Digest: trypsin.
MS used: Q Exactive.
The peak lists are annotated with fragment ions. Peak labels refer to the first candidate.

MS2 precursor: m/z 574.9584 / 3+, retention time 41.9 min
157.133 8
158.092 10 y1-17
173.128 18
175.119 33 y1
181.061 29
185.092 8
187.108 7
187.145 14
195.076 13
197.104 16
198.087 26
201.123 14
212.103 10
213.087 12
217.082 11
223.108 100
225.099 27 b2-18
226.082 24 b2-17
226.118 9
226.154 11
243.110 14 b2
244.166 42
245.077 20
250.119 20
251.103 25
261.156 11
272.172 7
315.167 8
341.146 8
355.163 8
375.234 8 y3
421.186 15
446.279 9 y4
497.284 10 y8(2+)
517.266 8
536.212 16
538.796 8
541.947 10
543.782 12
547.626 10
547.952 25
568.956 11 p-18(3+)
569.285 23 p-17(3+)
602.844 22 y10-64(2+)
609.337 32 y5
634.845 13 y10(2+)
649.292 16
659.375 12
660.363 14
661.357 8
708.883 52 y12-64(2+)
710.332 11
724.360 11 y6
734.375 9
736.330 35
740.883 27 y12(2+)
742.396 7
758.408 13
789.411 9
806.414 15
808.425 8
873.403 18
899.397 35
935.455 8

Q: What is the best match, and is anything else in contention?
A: QNPDKM(+15.99)RLDYALSR
Estimated confidence: 99%
Next best: -

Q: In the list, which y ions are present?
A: y1, y3, y4, y5, y6, y8, y10 and y12.

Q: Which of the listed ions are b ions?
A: b2.

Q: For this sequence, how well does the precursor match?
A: +0.9 ppm, based on a calculated m/z of 574.9579.